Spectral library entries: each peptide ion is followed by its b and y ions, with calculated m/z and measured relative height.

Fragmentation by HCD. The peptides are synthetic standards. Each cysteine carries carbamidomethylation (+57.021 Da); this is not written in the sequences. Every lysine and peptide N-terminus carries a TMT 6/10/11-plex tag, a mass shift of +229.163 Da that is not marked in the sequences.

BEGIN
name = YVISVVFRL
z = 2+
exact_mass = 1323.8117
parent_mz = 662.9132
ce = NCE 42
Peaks
132.102, 50 (y1)
288.203, 100 (y2)
393.234, 810 (b1)
435.271, 70 (y3)
492.302, 690 (b2)
534.340, 80 (y4)
597.366, 90 (b8 2+)
605.386, 490 (b3)
692.418, 1000 (b4)
720.440, 370 (y6)
791.486, 450 (b5)
833.524, 190 (y7)
890.555, 310 (b6)
932.593, 190 (y8)
END

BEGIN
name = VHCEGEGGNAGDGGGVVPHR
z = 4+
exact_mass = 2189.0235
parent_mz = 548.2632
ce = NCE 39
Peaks
175.119, 450 (y1)
205.119, 140 (y3 2+)
233.652, 60 (b2 2+)
254.653, 40 (y4 2+)
312.178, 160 (y2)
313.668, 110 (b3 2+)
329.239, 240 (b1)
378.189, 220 (b4 2+)
406.700, 250 (b5 2+)
409.231, 1000 (y3)
466.298, 440 (b2)
471.221, 270 (b6 2+)
499.732, 300 (b7 2+)
508.299, 400 (y4)
528.242, 350 (b8 2+)
585.264, 330 (b9 2+)
620.783, 90 (b10 2+)
626.328, 110 (b3)
649.293, 70 (b11 2+)
664.389, 150 (y6)
721.410, 120 (y7)
755.371, 170 (b4)
778.432, 220 (y8)
812.392, 90 (b5)
893.459, 110 (y9)
941.435, 100 (b6)
1055.478, 70 (b8)
END

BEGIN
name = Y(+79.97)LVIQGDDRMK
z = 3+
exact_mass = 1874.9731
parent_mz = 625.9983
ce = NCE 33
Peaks
332.212, 300 (y3 2+)
376.276, 110 (y1)
389.726, 1000 (y4 2+)
447.239, 20 (y5 2+)
473.200, 40 (b1)
475.750, 60 (y6 2+)
507.316, 80 (y2)
539.779, 80 (y7 2+)
586.284, 50 (b2)
596.321, 50 (y8 2+)
645.856, 30 (y9 2+)
685.352, 170 (b3)
702.398, 40 (y10 2+)
750.860, 10 (b10 2+)
798.436, 80 (b4)
926.495, 30 (b5)
1098.543, 110 (b7)
1213.570, 20 (b8)
END

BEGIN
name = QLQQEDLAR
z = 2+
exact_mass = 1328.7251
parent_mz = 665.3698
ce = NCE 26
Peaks
175.119, 250 (y1)
358.229, 190 (b1)
359.240, 960 (y3)
471.313, 150 (b2)
474.267, 190 (y4)
599.371, 110 (b3)
731.368, 50 (y6)
856.473, 180 (b5)
859.427, 50 (y7)
971.500, 1000 (b6)
972.511, 350 (y8)
1084.584, 120 (b7)
1155.621, 230 (b8)
END

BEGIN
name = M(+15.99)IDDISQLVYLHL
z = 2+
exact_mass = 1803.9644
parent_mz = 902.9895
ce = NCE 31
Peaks
269.161, 1000 (y2)
377.206, 40 (b1)
382.245, 180 (y3)
545.308, 190 (y4)
605.317, 60 (b3)
644.377, 50 (y5)
720.344, 130 (b4)
757.461, 30 (y6)
833.428, 130 (b5)
837.442, 80 (b12 2+)
920.460, 50 (b6)
1048.518, 230 (b7)
1085.635, 30 (y9)
1161.602, 140 (b8)
1260.671, 180 (b9)
1423.734, 130 (b10)
1536.818, 50 (b11)
END

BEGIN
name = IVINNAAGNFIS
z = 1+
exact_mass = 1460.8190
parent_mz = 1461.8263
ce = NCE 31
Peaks
343.254, 570 (b1)
442.323, 970 (b2)
555.407, 490 (b3)
669.450, 590 (b4)
783.493, 750 (b5)
854.530, 1000 (b6)
925.567, 820 (b7)
982.588, 260 (b8)
1096.631, 810 (b9)
1243.700, 620 (b10)
1356.784, 290 (b11)
END